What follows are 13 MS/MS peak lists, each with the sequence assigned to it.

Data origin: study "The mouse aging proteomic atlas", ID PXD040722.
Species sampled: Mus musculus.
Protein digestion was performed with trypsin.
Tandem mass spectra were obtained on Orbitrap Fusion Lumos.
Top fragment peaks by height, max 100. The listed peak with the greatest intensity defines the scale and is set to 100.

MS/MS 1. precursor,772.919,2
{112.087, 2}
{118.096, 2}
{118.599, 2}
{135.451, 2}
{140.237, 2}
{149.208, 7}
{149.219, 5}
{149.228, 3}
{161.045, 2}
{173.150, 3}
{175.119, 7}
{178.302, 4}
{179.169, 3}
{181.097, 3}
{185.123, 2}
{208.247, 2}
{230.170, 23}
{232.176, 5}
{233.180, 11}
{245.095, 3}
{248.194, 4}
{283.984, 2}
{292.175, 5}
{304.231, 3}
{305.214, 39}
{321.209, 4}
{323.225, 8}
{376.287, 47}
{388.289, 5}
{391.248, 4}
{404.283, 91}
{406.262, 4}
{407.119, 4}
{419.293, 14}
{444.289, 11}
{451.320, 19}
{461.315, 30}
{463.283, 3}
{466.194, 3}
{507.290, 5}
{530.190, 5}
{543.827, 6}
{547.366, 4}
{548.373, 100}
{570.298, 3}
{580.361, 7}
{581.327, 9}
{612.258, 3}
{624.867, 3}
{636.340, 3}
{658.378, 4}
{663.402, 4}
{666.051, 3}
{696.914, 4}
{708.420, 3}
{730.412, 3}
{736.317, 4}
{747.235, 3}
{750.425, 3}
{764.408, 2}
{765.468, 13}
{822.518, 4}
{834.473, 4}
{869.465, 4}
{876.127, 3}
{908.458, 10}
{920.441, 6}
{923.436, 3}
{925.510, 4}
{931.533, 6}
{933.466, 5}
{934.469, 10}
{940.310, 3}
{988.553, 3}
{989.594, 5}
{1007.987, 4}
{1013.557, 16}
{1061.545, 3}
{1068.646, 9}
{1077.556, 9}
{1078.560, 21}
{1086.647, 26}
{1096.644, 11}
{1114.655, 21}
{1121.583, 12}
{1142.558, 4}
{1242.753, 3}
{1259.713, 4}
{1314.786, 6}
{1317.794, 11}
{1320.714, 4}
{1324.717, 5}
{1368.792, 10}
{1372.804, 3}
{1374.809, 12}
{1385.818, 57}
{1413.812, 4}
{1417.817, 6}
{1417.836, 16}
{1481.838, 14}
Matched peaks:
305.214,whole tag
376.287,a1
404.283,b1
451.320,y1
548.373,y2
663.402,y3
750.425,y4
764.408,parent-17^2
933.466,b6-64
1077.556,y7-64
Candidate: (+304.21)-VPM(+15.99)M(+15.99)SDPK(+304.21) (confidence 98%)

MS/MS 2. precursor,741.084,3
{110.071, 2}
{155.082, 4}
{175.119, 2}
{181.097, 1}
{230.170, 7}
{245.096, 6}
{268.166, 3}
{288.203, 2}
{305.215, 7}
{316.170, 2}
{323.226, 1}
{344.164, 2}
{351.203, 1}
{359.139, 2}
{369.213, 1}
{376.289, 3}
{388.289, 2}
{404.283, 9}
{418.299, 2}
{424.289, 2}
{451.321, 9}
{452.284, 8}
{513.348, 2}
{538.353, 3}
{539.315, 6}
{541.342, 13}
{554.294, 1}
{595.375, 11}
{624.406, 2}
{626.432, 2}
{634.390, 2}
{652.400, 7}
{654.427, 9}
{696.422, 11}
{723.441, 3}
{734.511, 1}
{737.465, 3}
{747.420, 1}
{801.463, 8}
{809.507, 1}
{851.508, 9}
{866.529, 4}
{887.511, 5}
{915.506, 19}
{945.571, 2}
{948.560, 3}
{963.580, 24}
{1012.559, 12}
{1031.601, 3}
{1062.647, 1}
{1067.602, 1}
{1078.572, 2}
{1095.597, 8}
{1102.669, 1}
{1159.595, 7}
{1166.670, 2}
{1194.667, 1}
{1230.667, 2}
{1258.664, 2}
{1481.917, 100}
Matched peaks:
110.071,immonium H
155.082,internal PG
245.096,internal PM(+15.99)
268.166,internal PGL
305.215,whole tag
344.164,internal PM(+15.99)V
359.139,internal M(+15.99)NP
369.213,internal PGLT
376.289,a1
404.283,b1
451.321,y1
513.348,a2
538.353,y2
541.342,b2
595.375,y3
626.432,a3
654.427,b3
696.422,y4
737.465,b4-64
801.463,b4
809.507,y5
851.508,b5-64
866.529,y6
887.511,a5
915.506,b5
945.571,y7-18
948.560,b6-64
963.580,y7
1012.559,b6
1062.647,y8
1095.597,b7-64
1159.595,b7
1194.667,b8-64
1230.667,a8
1258.664,b8
Candidate: (+304.21)-VHLM(+15.99)NPM(+15.99)VPGLTGSK(+304.21) (confidence 99%)

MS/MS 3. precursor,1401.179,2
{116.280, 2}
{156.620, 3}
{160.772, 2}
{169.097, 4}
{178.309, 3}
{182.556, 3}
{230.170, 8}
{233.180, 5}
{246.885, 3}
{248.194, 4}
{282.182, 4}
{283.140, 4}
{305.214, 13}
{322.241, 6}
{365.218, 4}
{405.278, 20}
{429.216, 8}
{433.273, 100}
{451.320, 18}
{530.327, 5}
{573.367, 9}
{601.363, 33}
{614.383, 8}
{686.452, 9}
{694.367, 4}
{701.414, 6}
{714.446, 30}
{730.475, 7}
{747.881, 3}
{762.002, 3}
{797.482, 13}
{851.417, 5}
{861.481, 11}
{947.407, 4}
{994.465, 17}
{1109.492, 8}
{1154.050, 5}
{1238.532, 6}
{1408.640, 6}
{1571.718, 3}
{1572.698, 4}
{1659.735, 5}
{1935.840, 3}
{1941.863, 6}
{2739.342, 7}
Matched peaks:
169.097,internal PA
282.182,internal PAI
283.140,internal PGQ
305.214,whole tag
405.278,a1
429.216,internal PAIM[+15.9949]
433.273,b1
451.320,y1
530.327,b2
573.367,a3
601.363,b3
614.383,y2
686.452,a4
701.414,y3
714.446,b4
797.482,b5-64
861.481,b5
994.465,y6
1109.492,y7
1238.532,y8
1408.640,y10
Candidate: [+304.2071]-QPAIM[+15.9949]PGQSYGLEDGSC[+45.9877]SYK[+304.2071] (confidence 90%)

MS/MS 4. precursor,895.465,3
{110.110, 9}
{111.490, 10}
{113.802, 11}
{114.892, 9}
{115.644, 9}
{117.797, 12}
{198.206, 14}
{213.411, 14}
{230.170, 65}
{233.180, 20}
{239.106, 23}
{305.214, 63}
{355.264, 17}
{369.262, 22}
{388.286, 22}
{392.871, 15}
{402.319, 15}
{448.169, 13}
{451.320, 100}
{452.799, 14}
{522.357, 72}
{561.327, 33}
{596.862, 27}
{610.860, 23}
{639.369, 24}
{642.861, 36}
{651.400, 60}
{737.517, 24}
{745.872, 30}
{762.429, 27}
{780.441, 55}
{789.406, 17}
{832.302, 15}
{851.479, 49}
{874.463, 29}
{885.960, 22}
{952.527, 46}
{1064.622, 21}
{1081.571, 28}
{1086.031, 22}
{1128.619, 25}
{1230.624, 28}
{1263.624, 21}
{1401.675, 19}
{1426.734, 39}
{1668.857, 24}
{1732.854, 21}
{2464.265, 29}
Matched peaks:
305.214,whole tag
369.262,b1^2
451.320,y1
522.357,y2
642.861,b6^2
651.400,y3
737.517,b1
745.872,b8^2
762.429,y4-18
780.441,y4
851.479,y5
952.527,y6
1064.622,b4-64
1081.571,y7
1128.619,b4
1426.734,b8-64
1668.857,b10-64
1732.854,b10
Candidate: [+304.2071]-K[+304.2071]M[+15.9949]EDGVGC[+45.9877]LETAEEAK[+304.2071] (confidence 90%)

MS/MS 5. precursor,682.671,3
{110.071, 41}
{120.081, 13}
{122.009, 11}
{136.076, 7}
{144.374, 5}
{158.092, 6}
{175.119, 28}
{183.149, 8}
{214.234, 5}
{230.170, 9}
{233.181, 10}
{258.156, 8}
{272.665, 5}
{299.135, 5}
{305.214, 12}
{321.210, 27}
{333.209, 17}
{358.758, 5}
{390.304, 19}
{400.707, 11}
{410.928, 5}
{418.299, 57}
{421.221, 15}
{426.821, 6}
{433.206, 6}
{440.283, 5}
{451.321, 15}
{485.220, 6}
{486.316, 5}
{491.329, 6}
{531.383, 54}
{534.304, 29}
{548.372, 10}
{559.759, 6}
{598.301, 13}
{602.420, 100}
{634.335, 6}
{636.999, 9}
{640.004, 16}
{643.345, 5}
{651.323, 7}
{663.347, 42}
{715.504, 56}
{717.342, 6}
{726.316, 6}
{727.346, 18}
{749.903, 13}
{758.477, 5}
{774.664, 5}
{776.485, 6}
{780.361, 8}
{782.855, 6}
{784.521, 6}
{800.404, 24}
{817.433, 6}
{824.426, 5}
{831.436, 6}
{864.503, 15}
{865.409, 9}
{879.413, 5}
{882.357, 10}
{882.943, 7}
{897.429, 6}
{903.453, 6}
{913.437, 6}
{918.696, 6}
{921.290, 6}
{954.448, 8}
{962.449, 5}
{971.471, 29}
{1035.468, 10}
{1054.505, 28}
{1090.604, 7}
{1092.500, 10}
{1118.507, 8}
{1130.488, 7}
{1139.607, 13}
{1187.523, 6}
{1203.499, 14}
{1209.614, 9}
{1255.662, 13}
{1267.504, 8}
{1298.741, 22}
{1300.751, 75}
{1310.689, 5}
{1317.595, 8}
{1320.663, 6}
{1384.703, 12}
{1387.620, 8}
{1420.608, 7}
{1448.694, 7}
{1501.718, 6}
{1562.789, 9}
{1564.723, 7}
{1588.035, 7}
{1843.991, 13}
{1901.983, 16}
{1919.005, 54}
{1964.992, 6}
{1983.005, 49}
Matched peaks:
110.071,immonium H
136.076,immonium Y
158.092,y1-17
175.119,y1
258.156,y2-64
305.214,whole tag
390.304,a1
418.299,b1
421.221,y3-64
485.220,y3
531.383,b2
534.304,y4-64
598.301,y4
602.420,b3
651.323,b9-18^2
663.347,y5-64
715.504,b4
727.346,y5
800.404,y6-64
864.503,b5
971.471,y8-64
1035.468,y8
1118.507,y9-64
1255.662,b9-64
1267.504,y10-64
1384.703,b10-64
1448.694,b10
Candidate: [+304.2071]-ILALC[+45.9877]M[+15.9949]GNHELYM[+15.9949]R (confidence 90%)

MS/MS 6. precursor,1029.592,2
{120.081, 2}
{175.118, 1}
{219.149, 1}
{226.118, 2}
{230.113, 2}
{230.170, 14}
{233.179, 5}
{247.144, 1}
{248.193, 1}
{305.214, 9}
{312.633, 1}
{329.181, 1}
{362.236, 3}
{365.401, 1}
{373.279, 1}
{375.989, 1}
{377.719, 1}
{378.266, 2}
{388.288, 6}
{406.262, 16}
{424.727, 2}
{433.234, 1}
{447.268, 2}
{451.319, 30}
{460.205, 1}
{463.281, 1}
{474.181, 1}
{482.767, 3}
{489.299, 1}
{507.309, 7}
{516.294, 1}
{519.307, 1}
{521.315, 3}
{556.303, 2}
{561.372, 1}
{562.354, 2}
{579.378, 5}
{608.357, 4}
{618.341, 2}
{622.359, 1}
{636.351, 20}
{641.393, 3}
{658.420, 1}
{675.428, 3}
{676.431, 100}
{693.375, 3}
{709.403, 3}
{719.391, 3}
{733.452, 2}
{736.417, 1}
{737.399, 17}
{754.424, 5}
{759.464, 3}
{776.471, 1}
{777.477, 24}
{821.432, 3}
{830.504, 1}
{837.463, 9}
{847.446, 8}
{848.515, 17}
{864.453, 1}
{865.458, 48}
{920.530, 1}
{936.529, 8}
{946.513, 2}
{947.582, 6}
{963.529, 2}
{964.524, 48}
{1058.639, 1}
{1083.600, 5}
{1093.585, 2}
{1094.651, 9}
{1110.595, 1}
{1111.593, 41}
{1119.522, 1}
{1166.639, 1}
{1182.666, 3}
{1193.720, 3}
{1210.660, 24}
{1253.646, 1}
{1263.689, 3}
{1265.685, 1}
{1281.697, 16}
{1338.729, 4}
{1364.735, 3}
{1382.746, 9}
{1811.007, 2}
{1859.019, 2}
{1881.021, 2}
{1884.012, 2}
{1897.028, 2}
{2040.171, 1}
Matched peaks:
120.081,immonium F
219.149,internal VF-28
226.118,internal PQ
230.113,internal TQ
247.144,internal VF
305.214,whole tag
329.181,internal TQV
378.266,a1
406.262,b1
451.319,y1
460.205,internal TETQ
489.299,b2-18
507.309,b2
562.354,y2-17
579.378,y2
608.357,a3
618.341,b3-18
636.351,b3
658.420,y3-18
676.431,y3
709.403,a4
719.391,b4-18
737.399,b4
759.464,y4-18
777.477,y4
830.504,y5-18
837.463,a5
847.446,b5-18
848.515,y5
865.458,b5
936.529,a6
946.513,b6-18
947.582,y6
964.524,b6
1083.600,a7
1093.585,b7-18
1094.651,y7
1111.593,b7
1182.666,a8
1193.720,y8
1210.660,b8
1263.689,b9-18
1281.697,b9
1364.735,b10-18
1382.746,b10
Candidate: (+304.21)-TTETQVFVATPQK(+304.21) (confidence 99%)

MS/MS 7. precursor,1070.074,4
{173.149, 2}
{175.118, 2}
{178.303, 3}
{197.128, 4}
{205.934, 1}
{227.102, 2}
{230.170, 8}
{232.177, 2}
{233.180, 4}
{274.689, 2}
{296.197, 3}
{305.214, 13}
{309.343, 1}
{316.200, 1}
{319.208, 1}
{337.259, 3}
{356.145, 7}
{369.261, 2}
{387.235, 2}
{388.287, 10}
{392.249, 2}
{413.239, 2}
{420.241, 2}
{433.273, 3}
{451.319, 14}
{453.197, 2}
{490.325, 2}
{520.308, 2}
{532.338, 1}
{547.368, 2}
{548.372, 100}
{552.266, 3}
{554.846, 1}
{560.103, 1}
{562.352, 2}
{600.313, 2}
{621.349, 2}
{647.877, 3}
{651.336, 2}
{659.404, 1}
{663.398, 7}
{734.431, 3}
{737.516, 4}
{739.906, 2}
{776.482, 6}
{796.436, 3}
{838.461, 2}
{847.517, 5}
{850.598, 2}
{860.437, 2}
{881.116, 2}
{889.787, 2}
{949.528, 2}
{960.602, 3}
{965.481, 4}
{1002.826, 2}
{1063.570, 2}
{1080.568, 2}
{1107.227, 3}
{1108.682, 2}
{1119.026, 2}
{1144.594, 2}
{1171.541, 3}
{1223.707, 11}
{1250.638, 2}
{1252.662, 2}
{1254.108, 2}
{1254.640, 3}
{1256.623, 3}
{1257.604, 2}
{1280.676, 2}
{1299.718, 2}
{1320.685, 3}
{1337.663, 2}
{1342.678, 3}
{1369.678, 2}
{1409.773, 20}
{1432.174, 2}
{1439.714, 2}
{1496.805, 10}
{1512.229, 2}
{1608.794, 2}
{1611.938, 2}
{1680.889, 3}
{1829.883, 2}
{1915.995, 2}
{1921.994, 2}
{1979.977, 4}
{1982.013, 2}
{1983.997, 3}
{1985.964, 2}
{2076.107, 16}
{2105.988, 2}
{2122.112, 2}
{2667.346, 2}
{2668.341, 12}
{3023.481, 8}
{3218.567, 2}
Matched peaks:
197.128,internal PV
227.102,internal PE
274.689,y2^2
296.197,internal PVV
305.214,whole tag
356.145,internal PEE
369.261,b1^2
413.239,internal LALD
451.319,y1
453.197,internal PEEP
490.325,b3^2
548.372,y2
552.266,internal PEEPV
554.846,b4^2
562.352,internal EK[+304.2071]
647.877,b6^2
651.336,internal PEEPVV
659.404,internal EK[+304.2071]P
663.398,y3
737.516,b1
739.906,b8-18^2
776.482,y4
838.461,internal FEEK[+304.2071]
847.517,y5
850.598,b2
889.787,b15^3
960.602,y6
1108.682,b4
1223.707,b5
1409.773,b7
1496.805,b8
1680.889,b10
1829.883,b11
2105.988,b13
2667.346,b15
Candidate: [+304.2071]-K[+304.2071]LEEDADSPSC[+45.9877]FEEK[+304.2071]PEEPVVLALDPK[+304.2071] (confidence 90%)

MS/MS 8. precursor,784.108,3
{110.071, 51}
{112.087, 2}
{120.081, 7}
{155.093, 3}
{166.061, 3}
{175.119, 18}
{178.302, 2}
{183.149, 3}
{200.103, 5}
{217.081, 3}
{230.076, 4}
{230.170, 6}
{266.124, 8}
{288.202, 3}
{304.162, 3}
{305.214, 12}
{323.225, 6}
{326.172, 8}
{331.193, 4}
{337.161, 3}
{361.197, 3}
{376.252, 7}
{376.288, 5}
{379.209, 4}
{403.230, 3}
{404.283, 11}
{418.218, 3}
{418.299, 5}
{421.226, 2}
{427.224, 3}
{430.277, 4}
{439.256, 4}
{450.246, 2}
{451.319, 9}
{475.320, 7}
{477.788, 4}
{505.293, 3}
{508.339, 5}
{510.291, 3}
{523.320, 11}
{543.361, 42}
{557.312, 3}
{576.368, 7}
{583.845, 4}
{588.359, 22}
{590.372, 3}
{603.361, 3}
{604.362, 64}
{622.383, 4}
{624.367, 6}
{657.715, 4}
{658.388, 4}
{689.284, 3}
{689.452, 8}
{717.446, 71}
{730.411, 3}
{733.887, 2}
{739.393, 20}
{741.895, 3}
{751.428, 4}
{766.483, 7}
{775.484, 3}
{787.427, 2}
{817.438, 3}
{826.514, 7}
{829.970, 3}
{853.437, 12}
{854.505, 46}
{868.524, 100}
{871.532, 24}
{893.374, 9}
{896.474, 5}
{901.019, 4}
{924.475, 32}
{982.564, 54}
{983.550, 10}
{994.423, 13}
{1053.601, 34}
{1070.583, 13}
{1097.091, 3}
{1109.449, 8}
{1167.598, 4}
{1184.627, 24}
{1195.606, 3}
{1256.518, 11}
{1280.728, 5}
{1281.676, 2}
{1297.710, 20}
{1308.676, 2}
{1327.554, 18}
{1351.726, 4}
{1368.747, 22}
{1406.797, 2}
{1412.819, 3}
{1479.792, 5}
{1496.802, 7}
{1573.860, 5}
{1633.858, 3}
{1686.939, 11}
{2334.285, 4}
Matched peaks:
110.071,immonium H
112.087,immonium R-17
175.119,y1
200.103,internal QA
266.124,internal HQ
288.202,y2
305.214,whole tag
326.172,internal DPI
337.161,internal HQA
376.288,a1
379.209,internal IHQ
404.283,b1
430.277,y4
439.256,internal PIDL
450.246,internal IHQA
475.320,b2
510.291,internal PIDLA
543.361,y5
576.368,a3
583.845,b8^2
604.362,b3
658.388,y6
689.452,a4
717.446,b4
741.895,b11^2
817.438,y15^2
826.514,a5
854.505,b5
868.524,y8
982.564,b6
983.550,y9
1053.601,b7
1070.583,y10
1167.598,y11-17
1184.627,y11
1280.728,b9
1297.710,y12
1351.726,y13-17
1368.747,y13
1479.792,y14-17
1496.802,y14
1633.858,y15
Candidate: (+304.21)-VAEIHQALNSDPIDLAALR (confidence 99%)

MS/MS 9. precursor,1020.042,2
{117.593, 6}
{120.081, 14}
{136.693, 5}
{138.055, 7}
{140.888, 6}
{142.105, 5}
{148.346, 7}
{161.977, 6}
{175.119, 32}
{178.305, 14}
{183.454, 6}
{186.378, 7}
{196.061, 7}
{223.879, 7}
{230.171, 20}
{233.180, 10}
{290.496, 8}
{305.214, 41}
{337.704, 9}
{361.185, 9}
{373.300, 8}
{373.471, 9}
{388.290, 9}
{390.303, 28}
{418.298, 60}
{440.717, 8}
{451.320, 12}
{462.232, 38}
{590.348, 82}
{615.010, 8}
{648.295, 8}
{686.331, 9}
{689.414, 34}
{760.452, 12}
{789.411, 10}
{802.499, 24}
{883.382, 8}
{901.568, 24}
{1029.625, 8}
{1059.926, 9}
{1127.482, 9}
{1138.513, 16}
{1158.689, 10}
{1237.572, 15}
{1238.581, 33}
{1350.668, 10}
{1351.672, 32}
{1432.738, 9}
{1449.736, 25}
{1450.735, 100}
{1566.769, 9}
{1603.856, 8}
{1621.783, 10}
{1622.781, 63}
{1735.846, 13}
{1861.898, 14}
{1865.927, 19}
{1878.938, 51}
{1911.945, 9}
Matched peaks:
120.081,immonium F
175.119,y1
305.214,whole tag
361.185,y3
390.303,a1
418.298,b1
462.232,y4
590.348,b3
648.295,y6
689.414,b4
802.499,b5
901.568,b6
1029.625,b7
1138.513,y10
1237.572,y11
1350.668,y12
1449.736,y13
1621.783,y15
Candidate: (+304.21)-IGDVLVQQFSGETGER (confidence 99%)

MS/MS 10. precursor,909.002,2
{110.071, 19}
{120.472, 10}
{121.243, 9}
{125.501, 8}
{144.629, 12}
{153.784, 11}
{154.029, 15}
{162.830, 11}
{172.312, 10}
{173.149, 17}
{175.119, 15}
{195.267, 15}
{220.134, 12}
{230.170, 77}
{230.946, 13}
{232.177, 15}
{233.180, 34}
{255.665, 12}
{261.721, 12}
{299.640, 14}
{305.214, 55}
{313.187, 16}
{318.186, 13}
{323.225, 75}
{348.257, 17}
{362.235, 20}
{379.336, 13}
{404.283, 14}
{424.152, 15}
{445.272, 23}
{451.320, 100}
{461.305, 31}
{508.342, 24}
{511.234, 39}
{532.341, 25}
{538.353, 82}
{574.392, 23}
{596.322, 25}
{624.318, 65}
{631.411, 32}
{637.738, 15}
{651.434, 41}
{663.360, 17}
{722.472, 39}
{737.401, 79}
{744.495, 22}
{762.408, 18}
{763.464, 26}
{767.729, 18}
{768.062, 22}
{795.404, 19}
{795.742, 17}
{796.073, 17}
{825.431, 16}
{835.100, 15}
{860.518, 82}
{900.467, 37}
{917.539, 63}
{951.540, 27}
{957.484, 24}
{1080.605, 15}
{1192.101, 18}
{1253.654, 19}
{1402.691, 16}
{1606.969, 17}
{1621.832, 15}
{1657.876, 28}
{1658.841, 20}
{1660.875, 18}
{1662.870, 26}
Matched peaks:
305.214,whole tag
362.235,b1
451.320,y1
508.342,y2
511.234,b2
596.322,a3
624.318,b3
737.401,b4
763.464,y5
860.518,y6
900.467,b5
917.539,y7
957.484,b6
1080.605,y8
Candidate: [+304.2071]-GC[+45.9877]LLYGPPGTGK[+304.2071] (confidence 90%)

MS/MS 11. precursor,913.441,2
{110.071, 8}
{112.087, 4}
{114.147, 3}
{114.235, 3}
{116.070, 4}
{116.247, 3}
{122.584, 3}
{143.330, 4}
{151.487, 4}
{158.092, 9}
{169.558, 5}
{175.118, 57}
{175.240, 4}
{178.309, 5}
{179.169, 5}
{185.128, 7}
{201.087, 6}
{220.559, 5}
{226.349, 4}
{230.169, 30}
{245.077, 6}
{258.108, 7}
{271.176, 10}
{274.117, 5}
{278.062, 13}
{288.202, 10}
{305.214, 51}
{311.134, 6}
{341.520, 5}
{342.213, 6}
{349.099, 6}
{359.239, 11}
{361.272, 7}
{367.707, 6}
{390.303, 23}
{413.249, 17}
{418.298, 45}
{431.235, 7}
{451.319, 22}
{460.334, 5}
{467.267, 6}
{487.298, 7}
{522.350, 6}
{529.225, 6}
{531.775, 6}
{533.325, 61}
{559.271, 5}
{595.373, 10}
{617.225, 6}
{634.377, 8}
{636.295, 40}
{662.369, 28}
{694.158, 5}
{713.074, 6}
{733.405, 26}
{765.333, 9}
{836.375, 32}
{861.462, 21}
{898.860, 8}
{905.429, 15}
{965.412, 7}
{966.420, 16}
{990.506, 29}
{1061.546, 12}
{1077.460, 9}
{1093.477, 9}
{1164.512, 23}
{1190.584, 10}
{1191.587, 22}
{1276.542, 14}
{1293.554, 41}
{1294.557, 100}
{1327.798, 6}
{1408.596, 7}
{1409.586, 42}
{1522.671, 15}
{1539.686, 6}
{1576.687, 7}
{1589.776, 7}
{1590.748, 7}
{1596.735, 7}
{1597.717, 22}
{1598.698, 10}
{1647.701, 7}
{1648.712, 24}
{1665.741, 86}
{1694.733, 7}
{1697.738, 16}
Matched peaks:
112.087,immonium R-17
158.092,y1-17
175.118,y1
185.128,internal AL
201.087,internal EA
245.077,internal DE
258.108,internal QE
271.176,y2-17
278.062,internal C[+45.9877]Q
288.202,y2
305.214,whole tag
342.213,y3-17
349.099,internal C[+45.9877]QA
359.239,y3
390.303,a1
418.298,b1
487.298,y4
533.325,b2
634.377,a3
636.295,y5
662.369,b3
733.405,b4
765.333,y6
836.375,y7
861.462,b5
965.412,y8
990.506,b6
1061.546,b7
1093.477,y9
1164.512,y10
1190.584,b8
1293.554,y11
Candidate: [+304.2071]-LDEAQEAEC[+45.9877]QALR (confidence 90%)

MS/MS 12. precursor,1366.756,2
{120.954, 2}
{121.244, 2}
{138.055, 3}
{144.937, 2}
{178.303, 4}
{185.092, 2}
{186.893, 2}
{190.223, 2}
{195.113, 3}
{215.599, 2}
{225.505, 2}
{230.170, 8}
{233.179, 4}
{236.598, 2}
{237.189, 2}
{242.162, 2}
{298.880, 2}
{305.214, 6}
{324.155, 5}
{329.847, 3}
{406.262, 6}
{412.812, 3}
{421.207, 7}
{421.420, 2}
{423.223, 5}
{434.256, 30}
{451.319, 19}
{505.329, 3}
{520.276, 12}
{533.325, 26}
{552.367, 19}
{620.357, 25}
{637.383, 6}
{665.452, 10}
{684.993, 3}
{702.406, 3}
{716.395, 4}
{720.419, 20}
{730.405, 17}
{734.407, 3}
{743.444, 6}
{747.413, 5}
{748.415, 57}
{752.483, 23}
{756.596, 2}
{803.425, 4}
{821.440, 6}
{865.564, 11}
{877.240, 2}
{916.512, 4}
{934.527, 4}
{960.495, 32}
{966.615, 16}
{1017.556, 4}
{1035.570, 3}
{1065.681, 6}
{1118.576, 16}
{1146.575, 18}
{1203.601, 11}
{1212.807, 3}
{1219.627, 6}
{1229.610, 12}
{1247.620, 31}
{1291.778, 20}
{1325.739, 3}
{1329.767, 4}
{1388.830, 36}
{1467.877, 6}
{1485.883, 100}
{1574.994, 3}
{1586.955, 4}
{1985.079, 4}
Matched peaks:
195.113,internal PP
305.214,whole tag
324.155,internal PPE
406.262,a1
421.207,internal PPPE
423.223,internal PPEV
434.256,b1
451.319,y1
505.329,a2
520.276,internal PPPEV
533.325,b2
552.367,y2
620.357,b3
637.383,y9-18^2
665.452,y3
720.419,a4
730.405,b4-18
743.444,y11^2
748.415,b4
752.483,y4
865.564,y5
960.495,b6
966.615,y6
1065.681,y7
1118.576,a7
1146.575,b7
1219.627,a8
1229.610,b8-18
1247.620,b8
1291.778,y9
1388.830,y10
1467.877,y11-18
1485.883,y11
1985.079,y15
Candidate: (+304.21)-EVSQPDWTPPPEVTLSLTK(+304.21) (confidence 99%)

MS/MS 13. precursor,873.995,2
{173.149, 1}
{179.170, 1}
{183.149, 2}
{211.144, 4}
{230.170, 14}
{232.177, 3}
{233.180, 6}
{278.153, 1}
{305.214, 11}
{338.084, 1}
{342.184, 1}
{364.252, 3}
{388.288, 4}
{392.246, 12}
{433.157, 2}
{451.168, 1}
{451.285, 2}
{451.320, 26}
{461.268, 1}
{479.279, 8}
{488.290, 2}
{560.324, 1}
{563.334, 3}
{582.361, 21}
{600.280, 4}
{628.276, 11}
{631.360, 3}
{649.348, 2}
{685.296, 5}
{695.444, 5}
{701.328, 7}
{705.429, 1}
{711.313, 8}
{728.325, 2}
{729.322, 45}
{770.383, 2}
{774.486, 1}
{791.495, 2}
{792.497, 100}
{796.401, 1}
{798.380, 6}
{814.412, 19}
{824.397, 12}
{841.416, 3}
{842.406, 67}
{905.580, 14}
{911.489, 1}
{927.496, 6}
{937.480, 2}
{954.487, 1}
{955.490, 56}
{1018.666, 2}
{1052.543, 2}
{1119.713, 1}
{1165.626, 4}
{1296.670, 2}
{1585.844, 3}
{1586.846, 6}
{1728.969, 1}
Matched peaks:
183.149,internal IP-28
211.144,internal IP
305.214,whole tag
338.084,internal SC[+45.9877]T
342.184,internal PLM
364.252,a1
392.246,b1
451.168,internal SC[+45.9877]TI
451.285,a2
451.320,y1
461.268,b2-18
479.279,b2
582.361,y2
600.280,a3
628.276,b3
695.444,y3
701.328,a4
711.313,b4-18
729.322,b4
774.486,y4-18
792.497,y4
814.412,a5
824.397,b5-18
842.406,b5
905.580,y5
927.496,a6
937.480,b6-18
955.490,b6
1018.666,y6
1052.543,b7
1119.713,y7
1165.626,b8
1296.670,b9
Candidate: [+304.2071]-SSC[+45.9877]TIIPLMK[+304.2071] (confidence 90%)